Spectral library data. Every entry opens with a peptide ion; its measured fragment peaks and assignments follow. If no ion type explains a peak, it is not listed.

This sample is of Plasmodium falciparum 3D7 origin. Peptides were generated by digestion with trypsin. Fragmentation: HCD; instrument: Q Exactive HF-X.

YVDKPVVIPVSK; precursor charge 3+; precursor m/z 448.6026
129.103 / 69% [y1-H2O+]; 136.076 / 100% [Y immonium]; 147.113 / 25% [y1+]; 234.145 / 39% [y2+]; 235.145 / 28% [a2+]; 350.172 / 43% [a3+]; 430.265 / 53% [y4+]; 506.262 / 5% [b4+];
543.352 / 9% [y5+]; 642.415 / 7% [y6+]; 702.378 / 8% [b6+]; 773.458 / 3% [a7+]; 801.455 / 13% [b7+]; 838.539 / 11% [y8+]
Reliability: 99%